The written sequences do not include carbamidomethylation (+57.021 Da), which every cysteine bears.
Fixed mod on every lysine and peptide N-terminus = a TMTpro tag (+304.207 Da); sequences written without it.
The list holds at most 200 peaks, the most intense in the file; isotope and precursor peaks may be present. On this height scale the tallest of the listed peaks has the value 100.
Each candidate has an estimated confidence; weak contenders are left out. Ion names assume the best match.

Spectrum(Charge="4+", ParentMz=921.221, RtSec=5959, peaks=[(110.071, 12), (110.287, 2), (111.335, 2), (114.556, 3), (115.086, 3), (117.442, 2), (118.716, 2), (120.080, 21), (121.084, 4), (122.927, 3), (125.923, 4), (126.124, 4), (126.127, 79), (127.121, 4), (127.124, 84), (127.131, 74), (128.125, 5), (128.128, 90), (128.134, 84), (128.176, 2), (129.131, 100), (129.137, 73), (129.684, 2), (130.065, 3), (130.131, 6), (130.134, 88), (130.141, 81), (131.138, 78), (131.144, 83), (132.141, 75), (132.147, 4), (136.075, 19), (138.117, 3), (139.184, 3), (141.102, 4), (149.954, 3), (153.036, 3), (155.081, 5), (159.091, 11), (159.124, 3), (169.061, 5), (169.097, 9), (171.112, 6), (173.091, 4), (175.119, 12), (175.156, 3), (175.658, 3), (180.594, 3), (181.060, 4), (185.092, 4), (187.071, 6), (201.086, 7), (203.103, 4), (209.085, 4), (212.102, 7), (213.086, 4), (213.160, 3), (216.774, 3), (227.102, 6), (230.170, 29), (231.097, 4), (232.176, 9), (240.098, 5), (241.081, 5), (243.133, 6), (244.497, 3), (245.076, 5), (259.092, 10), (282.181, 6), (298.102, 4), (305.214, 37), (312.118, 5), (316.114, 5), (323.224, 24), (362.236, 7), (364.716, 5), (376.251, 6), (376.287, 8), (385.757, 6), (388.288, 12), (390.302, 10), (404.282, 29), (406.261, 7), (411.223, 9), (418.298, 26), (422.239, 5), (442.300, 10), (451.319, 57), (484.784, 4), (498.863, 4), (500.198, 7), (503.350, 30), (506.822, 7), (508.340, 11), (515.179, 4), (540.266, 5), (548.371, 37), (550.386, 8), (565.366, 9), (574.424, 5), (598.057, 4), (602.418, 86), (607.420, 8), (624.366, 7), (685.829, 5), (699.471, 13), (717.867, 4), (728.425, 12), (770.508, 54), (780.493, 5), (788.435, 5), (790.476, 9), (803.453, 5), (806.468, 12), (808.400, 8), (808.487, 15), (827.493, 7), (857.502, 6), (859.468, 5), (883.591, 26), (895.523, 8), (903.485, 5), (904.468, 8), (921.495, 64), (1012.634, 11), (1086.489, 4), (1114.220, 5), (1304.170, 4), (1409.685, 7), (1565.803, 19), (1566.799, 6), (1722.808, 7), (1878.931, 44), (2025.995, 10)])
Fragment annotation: y1 = 451.319; y2 = 607.420; y11 = 1565.803; y14 = 1878.931; y15 = 2025.995; b1 = 404.282; b2 = 503.350; b3 = 602.418; b4 = 699.471; b5 = 770.508; b6 = 883.591; b7 = 1012.634; a1 = 376.287; a3 = 574.424; int PAI = 282.181; int EAD-18 = 298.102; int EAD = 316.114; int PAIE = 411.223; int PTDGE = 500.198; int PAIEE = 540.266; immonium F = 120.080; tag ion = 305.214; reporter = 126.124; reporter = 126.127; reporter = 127.121; reporter = 127.124; reporter = 127.131; reporter = 128.125; reporter = 128.128; reporter = 128.134; reporter = 129.131; reporter = 129.137; reporter = 130.131; reporter = 130.134; reporter = 130.141; reporter = 131.138; reporter = 131.144; reporter = 132.141; reporter = 132.147; immonium F iso1 = 121.084; y11 iso1 = 1566.799
Top hit: VVVPAIEEAEADEFPTDGEVTAQEEDRK, strong, 90%
Theoretical neutral mass: 3680.8554 Da
Cleavages seen: 12 of 27
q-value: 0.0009
Protein match: Pescadillo homolog (Pes1, Q9EQ61)
Protein positions: 286-313
Species: Mus musculus
Precursor neutral mass: 3680.855 Da
Stretches of unproven order: E8-E13, P15-D17, G18-D26

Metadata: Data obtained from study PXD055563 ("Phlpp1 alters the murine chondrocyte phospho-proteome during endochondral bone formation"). Taxonomy: Mus musculus. Experimental condition: material: chondrocytes; extract: total protein (unenriched); fraction: 02. The digestion used trypsin. Data acquired on Orbitrap Fusion Lumos.